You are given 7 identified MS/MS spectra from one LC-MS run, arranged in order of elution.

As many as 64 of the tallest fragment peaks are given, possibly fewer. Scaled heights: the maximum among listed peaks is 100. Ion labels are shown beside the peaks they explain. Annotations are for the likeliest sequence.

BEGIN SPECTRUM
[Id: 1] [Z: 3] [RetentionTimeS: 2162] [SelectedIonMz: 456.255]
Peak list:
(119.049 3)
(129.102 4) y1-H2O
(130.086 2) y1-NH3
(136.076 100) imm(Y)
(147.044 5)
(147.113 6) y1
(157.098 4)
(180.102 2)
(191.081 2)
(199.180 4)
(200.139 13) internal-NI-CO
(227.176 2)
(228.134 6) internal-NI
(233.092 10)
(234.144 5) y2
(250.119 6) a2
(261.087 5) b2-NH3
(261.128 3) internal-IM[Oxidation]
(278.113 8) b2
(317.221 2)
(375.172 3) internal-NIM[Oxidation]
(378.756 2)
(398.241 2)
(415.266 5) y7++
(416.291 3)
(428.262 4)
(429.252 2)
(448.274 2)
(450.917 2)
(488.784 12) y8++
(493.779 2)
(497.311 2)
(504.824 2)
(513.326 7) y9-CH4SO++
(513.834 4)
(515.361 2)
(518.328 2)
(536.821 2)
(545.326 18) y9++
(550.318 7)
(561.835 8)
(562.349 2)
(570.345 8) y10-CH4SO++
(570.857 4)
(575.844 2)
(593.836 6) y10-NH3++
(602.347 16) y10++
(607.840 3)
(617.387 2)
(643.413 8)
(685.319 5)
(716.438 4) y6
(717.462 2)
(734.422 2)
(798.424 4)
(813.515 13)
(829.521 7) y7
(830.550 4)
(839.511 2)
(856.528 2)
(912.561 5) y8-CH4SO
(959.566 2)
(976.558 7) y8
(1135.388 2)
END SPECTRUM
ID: YNIM[Oxidation]LVRLNSK - firm
Calculated mass: 1365.7439 Da | Explained intensity: 65% | Taxon: Homo sapiens

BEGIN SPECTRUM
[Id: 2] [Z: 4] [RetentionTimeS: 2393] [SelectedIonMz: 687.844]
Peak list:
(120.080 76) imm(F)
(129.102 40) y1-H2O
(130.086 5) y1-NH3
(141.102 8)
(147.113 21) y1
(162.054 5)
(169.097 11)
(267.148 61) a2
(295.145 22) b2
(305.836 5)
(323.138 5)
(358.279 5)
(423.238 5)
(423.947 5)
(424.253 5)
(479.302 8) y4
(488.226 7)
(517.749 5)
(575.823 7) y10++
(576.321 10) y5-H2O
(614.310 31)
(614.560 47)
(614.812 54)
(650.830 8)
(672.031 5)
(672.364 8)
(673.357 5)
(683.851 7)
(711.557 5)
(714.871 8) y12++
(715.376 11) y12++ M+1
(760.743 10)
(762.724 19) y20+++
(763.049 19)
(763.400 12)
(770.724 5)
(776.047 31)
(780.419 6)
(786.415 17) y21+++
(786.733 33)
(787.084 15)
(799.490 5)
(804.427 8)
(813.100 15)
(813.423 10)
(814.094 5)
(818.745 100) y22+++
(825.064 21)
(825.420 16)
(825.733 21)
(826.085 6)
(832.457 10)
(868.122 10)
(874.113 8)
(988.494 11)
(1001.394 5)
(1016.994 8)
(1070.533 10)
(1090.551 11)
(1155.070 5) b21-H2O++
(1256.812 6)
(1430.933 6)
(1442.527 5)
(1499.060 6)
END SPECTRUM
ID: FFPASADRTVIDYN[Deamidated]GERTLDGFKK - good
Calculated mass: 2747.3555 Da | Explained intensity: 42% | Taxon: Homo sapiens

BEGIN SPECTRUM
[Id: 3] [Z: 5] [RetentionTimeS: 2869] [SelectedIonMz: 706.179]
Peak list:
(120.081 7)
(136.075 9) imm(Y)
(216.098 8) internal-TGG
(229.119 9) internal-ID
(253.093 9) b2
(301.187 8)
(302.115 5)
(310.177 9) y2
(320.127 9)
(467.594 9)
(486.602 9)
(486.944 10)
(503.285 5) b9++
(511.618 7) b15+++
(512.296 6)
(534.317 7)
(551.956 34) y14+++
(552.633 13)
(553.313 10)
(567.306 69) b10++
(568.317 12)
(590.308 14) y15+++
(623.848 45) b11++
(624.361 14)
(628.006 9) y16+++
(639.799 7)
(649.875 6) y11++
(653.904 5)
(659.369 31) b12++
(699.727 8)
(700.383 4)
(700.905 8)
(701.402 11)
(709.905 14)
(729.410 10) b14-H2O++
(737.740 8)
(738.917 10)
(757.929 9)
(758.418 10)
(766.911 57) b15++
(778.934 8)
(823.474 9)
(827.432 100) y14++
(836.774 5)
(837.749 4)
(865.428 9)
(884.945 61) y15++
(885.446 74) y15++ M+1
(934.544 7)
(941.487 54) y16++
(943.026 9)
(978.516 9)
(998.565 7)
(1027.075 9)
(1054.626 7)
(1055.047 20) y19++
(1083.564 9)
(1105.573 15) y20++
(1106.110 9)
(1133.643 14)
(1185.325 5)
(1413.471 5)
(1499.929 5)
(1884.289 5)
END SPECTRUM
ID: DHGIRLLEAQIATGGIIDPEESHRLPVEVAYK - good
Calculated mass: 3525.8580 Da | Explained intensity: 65% | Taxon: Homo sapiens

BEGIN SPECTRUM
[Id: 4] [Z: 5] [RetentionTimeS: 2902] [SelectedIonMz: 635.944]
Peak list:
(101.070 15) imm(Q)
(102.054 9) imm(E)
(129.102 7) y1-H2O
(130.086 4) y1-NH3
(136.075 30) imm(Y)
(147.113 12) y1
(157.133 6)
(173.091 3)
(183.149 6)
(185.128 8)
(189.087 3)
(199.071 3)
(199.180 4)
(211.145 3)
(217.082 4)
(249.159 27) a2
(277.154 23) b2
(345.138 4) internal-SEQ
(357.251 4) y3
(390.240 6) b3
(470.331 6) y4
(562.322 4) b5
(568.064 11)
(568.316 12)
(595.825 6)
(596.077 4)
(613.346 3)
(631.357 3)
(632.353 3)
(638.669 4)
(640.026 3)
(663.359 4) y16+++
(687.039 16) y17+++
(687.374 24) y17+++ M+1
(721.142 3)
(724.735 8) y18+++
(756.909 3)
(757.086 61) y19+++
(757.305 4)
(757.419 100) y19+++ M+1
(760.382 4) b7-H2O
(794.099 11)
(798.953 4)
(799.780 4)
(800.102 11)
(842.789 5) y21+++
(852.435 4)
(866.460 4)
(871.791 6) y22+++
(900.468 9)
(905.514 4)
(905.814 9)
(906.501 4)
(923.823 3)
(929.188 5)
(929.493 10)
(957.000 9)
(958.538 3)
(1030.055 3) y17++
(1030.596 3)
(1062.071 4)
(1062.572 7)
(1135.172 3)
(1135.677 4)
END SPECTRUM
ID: YLIATSEQPIAALHRDEWLRPEDLPIK with an M+1 precursor - good
Calculated mass: 3173.6873 Da | Explained intensity: 64% | Taxon: Homo sapiens

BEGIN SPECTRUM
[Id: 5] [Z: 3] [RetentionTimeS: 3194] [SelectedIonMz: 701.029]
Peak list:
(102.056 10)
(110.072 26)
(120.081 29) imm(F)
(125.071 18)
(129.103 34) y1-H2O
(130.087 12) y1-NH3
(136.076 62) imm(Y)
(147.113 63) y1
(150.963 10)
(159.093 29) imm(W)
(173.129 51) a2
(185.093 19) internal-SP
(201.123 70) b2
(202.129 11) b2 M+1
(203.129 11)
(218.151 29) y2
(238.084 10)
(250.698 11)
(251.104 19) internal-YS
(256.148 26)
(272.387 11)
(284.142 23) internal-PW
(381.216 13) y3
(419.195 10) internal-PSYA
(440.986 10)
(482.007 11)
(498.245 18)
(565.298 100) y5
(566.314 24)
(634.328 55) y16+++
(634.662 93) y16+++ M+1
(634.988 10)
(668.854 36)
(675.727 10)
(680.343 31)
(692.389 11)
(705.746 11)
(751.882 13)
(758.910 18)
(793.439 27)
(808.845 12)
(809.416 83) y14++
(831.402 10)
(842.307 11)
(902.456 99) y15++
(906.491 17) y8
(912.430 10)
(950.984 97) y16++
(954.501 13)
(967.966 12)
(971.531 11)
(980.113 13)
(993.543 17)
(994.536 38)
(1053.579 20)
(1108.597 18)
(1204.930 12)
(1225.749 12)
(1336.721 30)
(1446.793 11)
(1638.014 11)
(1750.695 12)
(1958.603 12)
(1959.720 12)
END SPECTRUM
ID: ISPWTGRFYSLLDPSYAK - firm
Calculated mass: 2100.0680 Da | Explained intensity: 61% | Taxon: Homo sapiens

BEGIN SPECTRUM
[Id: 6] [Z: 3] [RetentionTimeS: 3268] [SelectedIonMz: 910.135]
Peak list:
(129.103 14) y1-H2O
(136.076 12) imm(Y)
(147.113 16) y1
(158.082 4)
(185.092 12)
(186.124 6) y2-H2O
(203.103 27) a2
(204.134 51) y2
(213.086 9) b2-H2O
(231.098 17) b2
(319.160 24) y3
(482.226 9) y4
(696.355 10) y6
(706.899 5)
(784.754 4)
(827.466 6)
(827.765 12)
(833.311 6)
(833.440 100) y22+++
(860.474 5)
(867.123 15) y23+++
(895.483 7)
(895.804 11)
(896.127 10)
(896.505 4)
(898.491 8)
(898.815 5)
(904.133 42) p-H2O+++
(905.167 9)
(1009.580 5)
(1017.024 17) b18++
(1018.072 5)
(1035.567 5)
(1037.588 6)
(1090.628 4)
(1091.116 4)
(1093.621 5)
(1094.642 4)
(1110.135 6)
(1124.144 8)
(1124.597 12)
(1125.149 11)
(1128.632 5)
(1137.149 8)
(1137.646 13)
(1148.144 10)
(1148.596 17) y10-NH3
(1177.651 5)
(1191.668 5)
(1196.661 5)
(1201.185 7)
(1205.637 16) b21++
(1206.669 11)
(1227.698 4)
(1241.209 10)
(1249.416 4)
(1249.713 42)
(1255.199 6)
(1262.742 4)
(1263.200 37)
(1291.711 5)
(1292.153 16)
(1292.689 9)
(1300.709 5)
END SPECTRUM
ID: ETPQSLAFTRGEVFRVVDTLYDGK - good
Calculated mass: 2727.3868 Da | Explained intensity: 50% | Taxon: Homo sapiens

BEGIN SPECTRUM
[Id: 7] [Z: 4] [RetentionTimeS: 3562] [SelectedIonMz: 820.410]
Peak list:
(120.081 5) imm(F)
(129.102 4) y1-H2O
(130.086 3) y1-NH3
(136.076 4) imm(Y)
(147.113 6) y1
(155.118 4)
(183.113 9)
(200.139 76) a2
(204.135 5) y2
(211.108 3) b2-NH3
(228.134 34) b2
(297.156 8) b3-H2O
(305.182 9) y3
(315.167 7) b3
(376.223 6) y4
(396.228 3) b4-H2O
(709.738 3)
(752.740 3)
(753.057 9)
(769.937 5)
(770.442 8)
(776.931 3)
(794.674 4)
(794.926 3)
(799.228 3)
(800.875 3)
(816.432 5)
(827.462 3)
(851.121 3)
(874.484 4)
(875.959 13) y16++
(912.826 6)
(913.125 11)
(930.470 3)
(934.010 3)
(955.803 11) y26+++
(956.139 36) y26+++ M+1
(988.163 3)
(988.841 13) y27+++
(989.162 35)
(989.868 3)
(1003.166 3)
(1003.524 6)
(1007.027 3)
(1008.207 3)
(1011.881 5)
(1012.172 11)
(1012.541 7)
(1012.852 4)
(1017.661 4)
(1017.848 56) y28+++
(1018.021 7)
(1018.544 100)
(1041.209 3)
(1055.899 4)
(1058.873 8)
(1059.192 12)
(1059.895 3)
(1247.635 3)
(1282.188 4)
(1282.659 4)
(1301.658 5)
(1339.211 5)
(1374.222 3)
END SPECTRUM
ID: NLSVEDAARLSQEDPDYGIRDLFNAIATGK - good
Calculated mass: 3277.6215 Da | Explained intensity: 47% | Taxon: Homo sapiens

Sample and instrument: The sample originates from Homo sapiens. Proteolysis: trypsin. MS/MS fragmentation: HCD.